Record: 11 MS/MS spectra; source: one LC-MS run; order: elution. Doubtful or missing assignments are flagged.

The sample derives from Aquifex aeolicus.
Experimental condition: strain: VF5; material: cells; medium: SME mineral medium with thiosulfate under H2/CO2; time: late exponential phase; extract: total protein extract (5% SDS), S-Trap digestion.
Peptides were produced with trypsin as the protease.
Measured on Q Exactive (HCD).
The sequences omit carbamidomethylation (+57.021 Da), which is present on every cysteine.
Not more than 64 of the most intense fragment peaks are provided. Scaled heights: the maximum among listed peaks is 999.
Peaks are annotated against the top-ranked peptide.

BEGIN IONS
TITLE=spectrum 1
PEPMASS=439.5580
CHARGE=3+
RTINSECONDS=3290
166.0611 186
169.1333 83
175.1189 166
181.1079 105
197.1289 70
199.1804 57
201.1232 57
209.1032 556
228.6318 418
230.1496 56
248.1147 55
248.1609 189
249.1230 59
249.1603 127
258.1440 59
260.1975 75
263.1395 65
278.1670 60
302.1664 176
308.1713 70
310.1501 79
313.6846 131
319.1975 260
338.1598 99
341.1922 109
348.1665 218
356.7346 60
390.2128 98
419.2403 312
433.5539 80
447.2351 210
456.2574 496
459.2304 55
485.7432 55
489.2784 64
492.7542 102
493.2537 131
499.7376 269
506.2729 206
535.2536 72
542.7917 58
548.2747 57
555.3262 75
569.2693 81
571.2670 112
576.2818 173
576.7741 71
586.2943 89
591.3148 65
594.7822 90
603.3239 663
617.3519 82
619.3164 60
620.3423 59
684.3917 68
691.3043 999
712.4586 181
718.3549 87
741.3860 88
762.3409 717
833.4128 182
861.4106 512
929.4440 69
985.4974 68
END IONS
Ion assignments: 691.30 b5, 762.34 b6, 209.10 internal HA, 861.41 b7, 456.26 y4, 228.63 y4(2+), 419.24 a3, 499.74 b8(2+), 319.20 y3, 348.17 b2, 447.24 b3, 248.16 y2, 833.41 a7, 576.28 b4, 313.68 y6(2+), 181.11 internal HA-CO, 741.39 y7, 433.55 parent-H2O(3+), 310.15 internal HAT, 555.33 y5, 535.25 b9(2+), 576.77 b10-H2O(2+), 308.17 internal AVH, 278.17 y5(2+), 230.15 y2-H2O
Top candidate: [+27.9949]-YRVEDAVHATK
Probability: 70%
Could also be: something unlisted (30%)

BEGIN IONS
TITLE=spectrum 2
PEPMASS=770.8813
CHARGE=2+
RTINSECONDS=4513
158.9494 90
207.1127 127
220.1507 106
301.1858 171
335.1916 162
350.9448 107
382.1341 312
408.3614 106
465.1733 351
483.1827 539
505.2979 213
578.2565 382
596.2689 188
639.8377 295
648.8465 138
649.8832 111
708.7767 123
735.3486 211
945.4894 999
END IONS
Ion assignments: 945.49 y9, 483.18 b4, 578.26 b5-H2O, 465.17 b4-H2O, 382.13 b3, 639.84 y12-H2O(2+), 505.30 y5, 735.35 y7, 596.27 b5, 335.19 y3, 648.85 y12(2+)
Top candidate: DEHTIPLN[+0.9840]DGISTK
Probability: 95%
Mods: deamidation on N8 | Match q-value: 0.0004

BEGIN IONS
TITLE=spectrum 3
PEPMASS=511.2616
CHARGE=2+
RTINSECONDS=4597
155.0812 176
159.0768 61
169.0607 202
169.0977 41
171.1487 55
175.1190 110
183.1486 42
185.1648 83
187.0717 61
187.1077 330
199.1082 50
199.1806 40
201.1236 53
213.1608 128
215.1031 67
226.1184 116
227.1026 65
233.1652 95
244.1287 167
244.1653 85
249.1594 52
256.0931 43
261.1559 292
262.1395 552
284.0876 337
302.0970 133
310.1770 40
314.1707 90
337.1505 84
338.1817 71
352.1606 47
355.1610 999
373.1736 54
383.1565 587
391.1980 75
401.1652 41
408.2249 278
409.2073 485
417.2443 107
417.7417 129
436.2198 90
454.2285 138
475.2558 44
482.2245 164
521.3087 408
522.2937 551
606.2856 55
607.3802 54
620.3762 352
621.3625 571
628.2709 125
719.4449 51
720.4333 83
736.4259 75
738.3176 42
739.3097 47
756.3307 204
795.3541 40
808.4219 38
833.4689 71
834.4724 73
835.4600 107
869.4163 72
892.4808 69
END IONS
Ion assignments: 383.16 b4-H2O, 621.36 y5, 262.14 y2, 522.29 y4, 409.21 y3, 284.09 b3-H2O, 169.06 b2-H2O, 244.13 y2-H2O, 482.22 b5-H2O, 302.10 b3, 835.46 y7, 314.17 internal DVV, 720.43 y6, 391.20 y3-H2O, 892.48 y8, 159.08 a2, 187.07 b2, 373.17 a4, 475.26 internal VLFN[+0.9840], 401.17 b4
Top candidate: EGDVVLFN[+0.9840]K
Probability: 85%
Could also be: something unlisted (15%)
Mods: deamidation on N8 | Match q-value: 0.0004

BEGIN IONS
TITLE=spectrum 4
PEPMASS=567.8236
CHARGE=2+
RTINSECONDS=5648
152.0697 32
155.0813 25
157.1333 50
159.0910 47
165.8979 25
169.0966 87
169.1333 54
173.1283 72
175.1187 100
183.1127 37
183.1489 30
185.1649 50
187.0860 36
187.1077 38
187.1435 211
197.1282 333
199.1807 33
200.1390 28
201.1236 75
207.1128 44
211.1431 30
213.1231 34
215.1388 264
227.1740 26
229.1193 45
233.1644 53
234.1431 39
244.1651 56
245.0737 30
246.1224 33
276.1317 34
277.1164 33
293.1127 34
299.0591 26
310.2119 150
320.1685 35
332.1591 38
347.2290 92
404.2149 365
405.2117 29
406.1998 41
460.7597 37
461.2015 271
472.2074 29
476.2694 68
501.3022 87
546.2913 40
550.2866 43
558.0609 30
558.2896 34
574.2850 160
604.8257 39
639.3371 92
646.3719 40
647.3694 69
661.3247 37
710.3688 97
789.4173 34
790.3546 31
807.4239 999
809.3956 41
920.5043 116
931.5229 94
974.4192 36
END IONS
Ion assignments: 807.42 y7, 404.21 y7(2+), 197.13 b2-H2O, 461.20 internal PAYE, 215.14 b2, 187.14 a2, 574.29 internal PAYEI, 310.21 b3-H2O, 920.50 y8, 710.37 y6, 347.23 y3, 639.34 y5, 169.10 internal PA, 201.12 internal IS, 173.13 internal IS-CO, 476.27 y4, 234.14 y2, 332.16 internal PAY, 460.76 y8(2+), 183.11 internal IS-H2O, 320.17 y5(2+), 789.42 y7-H2O, 293.11 internal YE, 211.14 internal IP, 183.15 internal IP-CO
Top candidate: LTIPAYEISK
Probability: 99%
Mods: none | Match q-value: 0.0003

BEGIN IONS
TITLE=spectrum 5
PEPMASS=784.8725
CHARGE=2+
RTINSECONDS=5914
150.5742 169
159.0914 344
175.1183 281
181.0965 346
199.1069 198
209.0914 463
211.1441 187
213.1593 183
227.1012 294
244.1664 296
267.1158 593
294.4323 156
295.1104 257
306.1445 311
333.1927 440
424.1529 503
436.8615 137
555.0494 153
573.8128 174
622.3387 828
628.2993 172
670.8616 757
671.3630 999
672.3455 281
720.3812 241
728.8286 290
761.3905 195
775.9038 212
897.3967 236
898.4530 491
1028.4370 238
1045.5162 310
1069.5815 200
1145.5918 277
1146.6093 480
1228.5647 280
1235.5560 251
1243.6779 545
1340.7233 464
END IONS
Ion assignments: 267.12 a2, 424.15 b3, 898.45 y7, 333.19 y2, 159.09 imm(W), 1045.52 y8, 295.11 b2, 1235.56 b10, 761.39 y6
Top candidate: MYEVFHNTNVWK picked at isotope +1
Probability: 99%
Mods: none | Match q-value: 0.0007

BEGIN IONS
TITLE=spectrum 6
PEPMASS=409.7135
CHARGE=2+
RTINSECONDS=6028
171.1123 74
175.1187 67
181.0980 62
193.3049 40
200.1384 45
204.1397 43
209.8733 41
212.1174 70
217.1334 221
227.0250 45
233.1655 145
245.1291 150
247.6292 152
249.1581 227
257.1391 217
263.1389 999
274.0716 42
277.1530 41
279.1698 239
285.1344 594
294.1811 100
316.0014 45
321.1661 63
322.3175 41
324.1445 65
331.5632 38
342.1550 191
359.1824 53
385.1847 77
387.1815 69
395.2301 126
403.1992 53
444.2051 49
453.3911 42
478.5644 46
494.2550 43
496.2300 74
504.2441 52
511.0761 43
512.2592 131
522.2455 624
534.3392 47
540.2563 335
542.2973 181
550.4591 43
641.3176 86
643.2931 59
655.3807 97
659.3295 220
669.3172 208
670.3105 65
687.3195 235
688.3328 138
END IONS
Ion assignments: 522.25 b5-H2O, 285.13 b2, 540.26 b5, 279.17 y2, 687.32 b6, 659.33 a6, 257.14 a2, 669.32 b6-H2O, 342.16 b3, 512.26 a5, 324.14 b3-H2O, 403.20 internal FGPT
Top candidate: HFGPTFI
Probability: 85%
Could also be: something unlisted (15%)
Mods: none | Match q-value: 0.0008

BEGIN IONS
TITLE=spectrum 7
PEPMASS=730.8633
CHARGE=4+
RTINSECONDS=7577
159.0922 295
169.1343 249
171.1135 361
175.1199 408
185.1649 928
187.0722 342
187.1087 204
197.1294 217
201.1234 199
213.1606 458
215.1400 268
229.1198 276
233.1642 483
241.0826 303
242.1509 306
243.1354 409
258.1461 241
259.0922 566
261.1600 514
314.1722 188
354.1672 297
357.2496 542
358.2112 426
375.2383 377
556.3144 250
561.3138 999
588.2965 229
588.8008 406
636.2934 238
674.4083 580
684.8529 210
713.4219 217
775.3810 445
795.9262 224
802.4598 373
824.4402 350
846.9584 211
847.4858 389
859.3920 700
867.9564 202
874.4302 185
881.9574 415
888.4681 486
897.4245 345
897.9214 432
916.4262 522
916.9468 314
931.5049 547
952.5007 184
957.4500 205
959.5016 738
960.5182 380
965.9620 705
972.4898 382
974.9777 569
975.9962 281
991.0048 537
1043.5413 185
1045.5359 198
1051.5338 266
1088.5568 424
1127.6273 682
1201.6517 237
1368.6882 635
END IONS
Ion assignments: 561.31 y4, 965.96 y17-H2O(2+), 859.39 b8, 1127.63 y9, 674.41 y5, 974.98 y17(2+), 931.50 y7, 897.92 b17(2+) M+1, 358.21 y3-NH3, 881.96 y15(2+), 175.12 y1, 972.49 b9, 375.24 y3, 802.46 y6, 824.44 y14(2+), 897.42 b17(2+), 159.09 imm(W), 1051.53 y19-NH3(2+), 258.15 internal SIG, 588.30 y15(3+), 795.93 y13(2+)
Top candidate: VYSHDSIGLGEDGPTHQPVEQLWSLR
Probability: 90%
Mods: none | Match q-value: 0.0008

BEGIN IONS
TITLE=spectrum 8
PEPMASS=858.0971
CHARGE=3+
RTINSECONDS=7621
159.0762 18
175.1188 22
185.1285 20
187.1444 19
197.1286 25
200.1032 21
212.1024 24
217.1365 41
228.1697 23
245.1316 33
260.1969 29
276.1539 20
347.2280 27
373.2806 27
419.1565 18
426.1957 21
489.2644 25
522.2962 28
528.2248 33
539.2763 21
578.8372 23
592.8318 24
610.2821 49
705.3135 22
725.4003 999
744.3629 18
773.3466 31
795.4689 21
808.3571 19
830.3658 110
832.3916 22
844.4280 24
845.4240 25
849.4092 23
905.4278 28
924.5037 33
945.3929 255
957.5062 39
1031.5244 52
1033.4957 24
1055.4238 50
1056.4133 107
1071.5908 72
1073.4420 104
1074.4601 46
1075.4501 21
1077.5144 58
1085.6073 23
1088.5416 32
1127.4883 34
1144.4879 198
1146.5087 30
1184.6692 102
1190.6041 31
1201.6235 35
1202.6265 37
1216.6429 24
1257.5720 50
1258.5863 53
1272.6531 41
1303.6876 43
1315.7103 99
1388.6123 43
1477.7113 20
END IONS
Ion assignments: 945.39 y8, 1144.49 y10, 830.37 y7, 1056.41 y9-NH3, 1073.44 y9, 1184.67 b11, 1315.71 b12, 1071.59 b10, 1258.59 y11 M+1, 1257.57 y11, 610.28 y5, 1388.61 y12, 924.50 b9, 528.22 y9-H2O(2+), 773.35 y6, 592.83 b11(2+), 228.17 b2, 276.15 y2
Top candidate: VKPVVGENTFIMIAQN[+0.9840]GYGNYEK
Probability: 99%
Mods: deamidation on N16 | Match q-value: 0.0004

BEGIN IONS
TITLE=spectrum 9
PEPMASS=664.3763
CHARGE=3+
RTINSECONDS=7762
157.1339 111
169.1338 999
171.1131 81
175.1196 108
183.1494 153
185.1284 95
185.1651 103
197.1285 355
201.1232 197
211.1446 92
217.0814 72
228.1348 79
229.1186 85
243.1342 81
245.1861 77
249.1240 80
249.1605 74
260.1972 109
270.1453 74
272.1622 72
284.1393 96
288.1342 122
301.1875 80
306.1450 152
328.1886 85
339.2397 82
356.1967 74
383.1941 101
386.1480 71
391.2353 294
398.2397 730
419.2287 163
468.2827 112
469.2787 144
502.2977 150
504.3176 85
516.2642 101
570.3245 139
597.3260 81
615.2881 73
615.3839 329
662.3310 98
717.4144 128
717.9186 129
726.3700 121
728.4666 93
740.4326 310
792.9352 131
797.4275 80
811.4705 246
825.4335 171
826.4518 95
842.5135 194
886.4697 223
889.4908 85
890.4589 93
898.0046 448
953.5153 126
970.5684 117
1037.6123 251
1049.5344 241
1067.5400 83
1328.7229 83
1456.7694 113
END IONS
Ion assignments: 169.13 a2, 898.00 y15(2+), 197.13 b2, 615.38 y5, 842.51 y7, 502.30 y4, 469.28 internal QNIL, 792.94 y13(2+), 726.37 internal PLKEEE, 970.57 y8, 1456.77 y12, 468.28 internal PLKE, 260.20 y2, 728.47 y6, 889.49 y15-NH3(2+), 339.24 internal PLK, 597.33 internal PLKEE
Top candidate: PVPLKEEEVQNILNQIK
Probability: 99%
Mods: none | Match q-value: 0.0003

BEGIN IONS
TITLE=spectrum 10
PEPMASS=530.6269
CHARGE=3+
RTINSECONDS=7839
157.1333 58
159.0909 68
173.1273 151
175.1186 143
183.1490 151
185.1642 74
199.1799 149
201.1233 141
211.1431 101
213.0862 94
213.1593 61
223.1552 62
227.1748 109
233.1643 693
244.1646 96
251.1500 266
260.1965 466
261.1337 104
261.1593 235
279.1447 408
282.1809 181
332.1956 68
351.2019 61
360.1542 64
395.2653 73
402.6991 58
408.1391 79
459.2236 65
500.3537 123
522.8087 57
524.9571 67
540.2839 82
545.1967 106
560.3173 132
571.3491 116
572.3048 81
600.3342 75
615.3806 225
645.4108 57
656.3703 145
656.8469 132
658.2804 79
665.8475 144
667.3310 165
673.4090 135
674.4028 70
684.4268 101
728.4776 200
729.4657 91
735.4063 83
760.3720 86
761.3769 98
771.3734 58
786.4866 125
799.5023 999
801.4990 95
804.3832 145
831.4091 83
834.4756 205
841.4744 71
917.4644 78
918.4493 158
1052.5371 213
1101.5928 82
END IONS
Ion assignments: 260.20 y2, 279.14 b2, 251.15 a2, 282.18 internal PLA, 667.33 y5, 656.37 y11(2+), 804.38 y6, 665.85 b11(2+), 673.41 b6, 560.32 b5, 656.85 b11-H2O(2+), 786.49 b7, 545.20 internal HYED, 261.13 b2-H2O, 1101.59 y9, 408.14 internal YED, 917.46 y7, 395.27 internal PLAL, 524.96 parent-NH3(3+), 402.70 y6(2+), 645.41 a6
Top candidate: [+27.9949]-IHPLALLHYEDLK
Probability: 75%
Could also be: something unlisted (25%)

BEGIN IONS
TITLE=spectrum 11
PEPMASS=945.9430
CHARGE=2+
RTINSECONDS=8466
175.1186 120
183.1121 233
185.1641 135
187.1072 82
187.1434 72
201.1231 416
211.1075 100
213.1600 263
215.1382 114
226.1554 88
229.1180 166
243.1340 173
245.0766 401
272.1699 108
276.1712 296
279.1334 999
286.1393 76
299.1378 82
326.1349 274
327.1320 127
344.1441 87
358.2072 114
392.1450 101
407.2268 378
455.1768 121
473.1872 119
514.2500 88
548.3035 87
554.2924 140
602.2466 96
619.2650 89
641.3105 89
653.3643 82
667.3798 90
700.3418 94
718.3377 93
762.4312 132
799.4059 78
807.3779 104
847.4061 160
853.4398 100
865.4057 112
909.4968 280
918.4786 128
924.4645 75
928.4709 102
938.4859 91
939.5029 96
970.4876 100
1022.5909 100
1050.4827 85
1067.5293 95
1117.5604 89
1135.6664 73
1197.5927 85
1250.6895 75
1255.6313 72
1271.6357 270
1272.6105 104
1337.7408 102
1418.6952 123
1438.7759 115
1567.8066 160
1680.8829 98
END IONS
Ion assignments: 279.13 y2, 201.12 a2, 407.23 y3, 326.13 b3-H2O, 1271.64 y11, 229.12 b2, 554.29 y4, 1418.70 y12, 455.18 b4-H2O, 473.19 b4, 392.15 internal DEF, 211.11 b2-H2O, 602.25 b5-H2O, 1067.53 y9, 344.14 b3, 653.36 y5, 286.14 internal GDL
Top candidate: EVDEFGFEGDLVFKPY
Probability: 99%
Mods: none | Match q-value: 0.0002